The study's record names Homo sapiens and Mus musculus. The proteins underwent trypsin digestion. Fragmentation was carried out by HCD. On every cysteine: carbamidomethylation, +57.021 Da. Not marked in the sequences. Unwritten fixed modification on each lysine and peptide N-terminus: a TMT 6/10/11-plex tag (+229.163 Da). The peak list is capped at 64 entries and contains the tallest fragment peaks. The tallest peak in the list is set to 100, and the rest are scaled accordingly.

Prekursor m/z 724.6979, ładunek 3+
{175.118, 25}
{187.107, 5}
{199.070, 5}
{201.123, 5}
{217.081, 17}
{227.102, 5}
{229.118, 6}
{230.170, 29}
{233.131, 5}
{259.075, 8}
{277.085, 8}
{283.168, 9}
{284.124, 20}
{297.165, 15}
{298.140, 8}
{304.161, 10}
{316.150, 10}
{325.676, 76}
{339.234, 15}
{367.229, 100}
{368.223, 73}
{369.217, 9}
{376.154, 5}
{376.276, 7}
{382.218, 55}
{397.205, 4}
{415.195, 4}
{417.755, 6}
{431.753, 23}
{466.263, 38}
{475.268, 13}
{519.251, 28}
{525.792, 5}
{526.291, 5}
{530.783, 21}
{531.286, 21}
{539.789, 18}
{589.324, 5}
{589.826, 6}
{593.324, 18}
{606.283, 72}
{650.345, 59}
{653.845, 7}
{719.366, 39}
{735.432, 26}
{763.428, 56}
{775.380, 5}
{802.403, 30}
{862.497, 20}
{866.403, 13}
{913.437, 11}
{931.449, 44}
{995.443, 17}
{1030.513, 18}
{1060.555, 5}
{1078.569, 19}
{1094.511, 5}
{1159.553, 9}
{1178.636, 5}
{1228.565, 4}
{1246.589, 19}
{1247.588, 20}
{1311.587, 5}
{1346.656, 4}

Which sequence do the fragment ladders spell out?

Precursor: m/z 724.6979; charge: 3+; neutral mass: 2171.072 Da.

y series, reading in from the C-terminus, initial value water plus a proton (19.018):
y1 175.118: +156.100 = R
y2 304.161: +129.043 = E
y4 519.251: +215.090 = a gap (could be N + T, or Q + S, in either order)
y5 606.283: +87.032 = S
y6 719.366: +113.083 = L/I
y7 866.403: +147.037 = M(+15.99)
y8 995.443: +129.040 = E
y9 1094.511: +99.068 = V
What is left from the last y ion to MH+: 1077.57 = a gap, left open

b ladder, read from the N-terminal end, beginning with a proton (1.007):
b1 367.229: +366.222 = H with the terminal +229.16
b3 593.324: +226.095 = a gap (could be E + P, in either order)
b4 650.345: +57.021 = G
b5 763.428: +113.083 = L/I
b6 862.497: +99.069 = V
b8 1078.569: +216.072 = a gap (could be D + T, or E + S, in either order)

From these steps alone: H[226.095 Da]GLV[216.072 Da]VEM[+15.9949]LS[215.090 Da]ER. L stands for leucine or isoleucine, which have the same mass.

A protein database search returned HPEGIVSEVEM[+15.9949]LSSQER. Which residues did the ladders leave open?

226.095 = PE (calculated 226.095)
216.072 = SE (calculated 216.075)
215.090 = SQ (calculated 215.091)
Peptide mass: 2171.073 Da (calculated).

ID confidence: confident
Labelled peaks: 175.118 is y1; 187.107 is int. VS; 199.070 is int. SE-H2O; 201.123 is int. LS; 217.081 is int. SE; 227.102 is int. PE; 229.118 is int. EV; 230.170 is cleaved tag; 259.075 is int. EM[+15.9949]-H2O; 277.085 is int. EM[+15.9949]; 284.124 is int. PEG; 297.165 is b3 2+; 298.140 is int. VSE-H2O; 304.161 is y2; 316.150 is int. VSE; 325.676 is b4 2+; 339.234 is a1; 367.229 is b1; 376.154 is int. VEM[+15.9949]; 382.218 is b5 2+; 397.205 is int. PEGI; 415.195 is y3-NH3; 431.753 is b6 2+; 466.263 is b7-H2O 2+; 475.268 is b7 2+; 519.251 is y4; 530.783 is b8-H2O 2+; 531.286 is b8-H2O 2+ M+1; 539.789 is b8 2+; 589.324 is b9 2+; 589.826 is b9 2+ M+1; 593.324 is b3; 606.283 is y5; 650.345 is b4; 653.845 is b10 2+; 719.366 is y6; 735.432 is a5; 763.428 is b5; 802.403 is y7-CH4SO; 862.497 is b6; 866.403 is y7; 931.449 is y8-CH4SO; 995.443 is y8; 1030.513 is y9-CH4SO; 1060.555 is b8-H2O; 1078.569 is b8; 1094.511 is y9; 1159.553 is y10-CH4SO; 1246.589 is y11-CH4SO; 1247.588 is y11-CH4SO M+1